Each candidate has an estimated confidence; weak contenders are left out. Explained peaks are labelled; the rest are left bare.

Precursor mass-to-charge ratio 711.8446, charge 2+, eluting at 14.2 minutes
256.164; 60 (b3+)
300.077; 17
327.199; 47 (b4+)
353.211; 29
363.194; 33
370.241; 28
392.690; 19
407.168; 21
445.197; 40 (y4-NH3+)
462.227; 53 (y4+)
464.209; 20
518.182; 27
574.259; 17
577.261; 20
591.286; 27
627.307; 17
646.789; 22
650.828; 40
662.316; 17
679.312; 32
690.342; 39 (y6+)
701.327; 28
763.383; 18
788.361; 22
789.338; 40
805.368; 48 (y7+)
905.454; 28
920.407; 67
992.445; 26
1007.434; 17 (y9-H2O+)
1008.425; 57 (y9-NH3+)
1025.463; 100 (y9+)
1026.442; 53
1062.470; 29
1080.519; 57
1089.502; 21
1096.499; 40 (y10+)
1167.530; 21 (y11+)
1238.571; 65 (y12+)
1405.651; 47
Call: ALAAAGYDVEKNNS, confident
Modified residues: none; Elemental formula: C60H95N17O23; Calculated monoisotopic mass: 1421.6787 Da; Precursor error: -2.8 ppm; Matched intensity: 42%; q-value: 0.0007; Specificity: one end was not made by the enzyme; Residues the ladder does not order: A1-L2, G6-Y7, V9-E10, K11-S14

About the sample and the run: The sample under study is from Sus scrofa domesticus. Recorded for this sample: material: wound fluid from dressing; time: 24 hours post infection (day 1); extract: endogenous peptides (30 kDa filtrate). The peptides result from digestion with trypsin. The instrument in this experiment was timsTOF HT.